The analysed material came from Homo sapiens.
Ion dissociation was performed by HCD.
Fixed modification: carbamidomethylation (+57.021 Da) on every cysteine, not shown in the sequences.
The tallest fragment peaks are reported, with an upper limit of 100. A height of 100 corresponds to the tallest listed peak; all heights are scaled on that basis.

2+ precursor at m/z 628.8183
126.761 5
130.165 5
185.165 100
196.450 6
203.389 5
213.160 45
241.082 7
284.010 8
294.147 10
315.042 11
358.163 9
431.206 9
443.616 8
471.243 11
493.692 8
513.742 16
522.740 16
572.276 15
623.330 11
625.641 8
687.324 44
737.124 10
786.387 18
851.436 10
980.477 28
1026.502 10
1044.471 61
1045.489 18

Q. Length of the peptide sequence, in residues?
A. 11 amino acid residues.

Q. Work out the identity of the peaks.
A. 294.147 [y2], 431.206 [y3], 687.324 [y6], 786.387 [y7], 1044.471 [y9], 522.740 [y9++], 572.276 [y10++], 213.160 [b2], 471.243 [b4], 851.436 [y8-CH4SO], 980.477 [y9-CH4SO], 513.742 [y9-H2O++], 185.165 [a2]

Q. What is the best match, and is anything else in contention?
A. LVEEVNAAHM[Oxidation]K - 0.99

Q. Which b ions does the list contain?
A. b2 and b4.

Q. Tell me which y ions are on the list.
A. y2, y3, y6, y7, y9 and y10.

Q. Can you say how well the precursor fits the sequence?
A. Error in ppm: -0.8 (calculated m/z 628.8188).

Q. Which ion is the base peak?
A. m/z 185.165 is identified as a2, representing the first 2 residues (LV), charge 1+, minus CO.